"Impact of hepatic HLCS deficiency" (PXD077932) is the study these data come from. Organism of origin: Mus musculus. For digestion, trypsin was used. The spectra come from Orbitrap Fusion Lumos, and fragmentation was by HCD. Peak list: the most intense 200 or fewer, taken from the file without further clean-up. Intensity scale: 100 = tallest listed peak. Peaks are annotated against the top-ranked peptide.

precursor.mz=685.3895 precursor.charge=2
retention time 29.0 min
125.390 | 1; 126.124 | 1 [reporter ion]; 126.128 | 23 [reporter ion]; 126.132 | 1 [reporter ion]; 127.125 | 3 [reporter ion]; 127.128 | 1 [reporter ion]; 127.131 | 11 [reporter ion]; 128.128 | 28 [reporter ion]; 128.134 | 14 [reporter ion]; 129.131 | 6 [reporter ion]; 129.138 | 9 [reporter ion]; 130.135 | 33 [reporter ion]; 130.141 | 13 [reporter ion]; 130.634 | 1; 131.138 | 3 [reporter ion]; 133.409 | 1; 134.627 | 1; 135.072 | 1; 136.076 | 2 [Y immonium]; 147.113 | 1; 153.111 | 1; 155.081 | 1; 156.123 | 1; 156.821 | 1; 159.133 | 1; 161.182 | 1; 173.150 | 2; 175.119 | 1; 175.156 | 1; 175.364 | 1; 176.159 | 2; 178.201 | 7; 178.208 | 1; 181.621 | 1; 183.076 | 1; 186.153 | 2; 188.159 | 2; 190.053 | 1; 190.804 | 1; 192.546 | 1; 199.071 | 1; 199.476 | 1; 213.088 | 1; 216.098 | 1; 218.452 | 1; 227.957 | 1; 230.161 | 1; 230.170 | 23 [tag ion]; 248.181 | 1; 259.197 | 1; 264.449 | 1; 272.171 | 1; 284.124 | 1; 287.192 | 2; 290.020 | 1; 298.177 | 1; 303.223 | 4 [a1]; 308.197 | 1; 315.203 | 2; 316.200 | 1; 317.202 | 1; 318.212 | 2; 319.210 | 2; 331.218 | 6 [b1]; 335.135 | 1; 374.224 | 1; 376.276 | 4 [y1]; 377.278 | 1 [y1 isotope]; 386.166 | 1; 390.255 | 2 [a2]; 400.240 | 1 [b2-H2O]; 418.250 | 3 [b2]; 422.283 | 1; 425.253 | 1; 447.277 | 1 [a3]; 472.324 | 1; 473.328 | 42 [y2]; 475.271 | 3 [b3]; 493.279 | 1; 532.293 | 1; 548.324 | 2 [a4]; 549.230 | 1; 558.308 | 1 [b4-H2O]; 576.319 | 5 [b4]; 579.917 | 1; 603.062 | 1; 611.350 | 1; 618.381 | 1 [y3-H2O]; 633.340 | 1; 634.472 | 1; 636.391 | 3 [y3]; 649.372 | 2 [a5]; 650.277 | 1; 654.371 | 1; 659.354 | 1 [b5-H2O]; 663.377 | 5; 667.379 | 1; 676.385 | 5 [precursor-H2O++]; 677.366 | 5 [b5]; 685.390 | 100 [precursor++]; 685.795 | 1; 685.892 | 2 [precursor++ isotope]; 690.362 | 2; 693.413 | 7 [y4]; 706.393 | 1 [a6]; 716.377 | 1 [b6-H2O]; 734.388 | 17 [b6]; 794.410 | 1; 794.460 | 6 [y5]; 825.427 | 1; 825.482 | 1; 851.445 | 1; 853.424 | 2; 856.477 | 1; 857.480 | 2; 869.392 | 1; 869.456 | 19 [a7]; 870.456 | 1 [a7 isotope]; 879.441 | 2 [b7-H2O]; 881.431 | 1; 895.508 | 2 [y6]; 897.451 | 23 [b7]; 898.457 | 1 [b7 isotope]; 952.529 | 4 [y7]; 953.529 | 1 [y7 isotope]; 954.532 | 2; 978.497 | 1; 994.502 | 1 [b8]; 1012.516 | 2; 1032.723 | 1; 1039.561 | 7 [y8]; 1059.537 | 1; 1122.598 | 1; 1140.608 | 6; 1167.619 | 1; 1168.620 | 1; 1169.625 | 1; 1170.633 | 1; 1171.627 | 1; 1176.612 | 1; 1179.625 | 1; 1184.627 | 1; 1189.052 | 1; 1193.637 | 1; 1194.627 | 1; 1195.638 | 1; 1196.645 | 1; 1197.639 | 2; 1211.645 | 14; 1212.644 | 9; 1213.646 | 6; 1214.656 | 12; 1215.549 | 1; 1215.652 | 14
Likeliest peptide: [+229.1629]-TSGTTGYPK[+229.1629] (99%)
Mods: a TMT 6/10/11-plex tag on the N-terminus and a TMT 6/10/11-plex tag on K9
Share of listed intensity explained: 75%
Source protein: Acyl-coenzyme A synthetase ACSM1, mitochondrial (Acsm1, Q91VA0)
Protein's organism: Mus musculus
Termini: one end was not made by the enzyme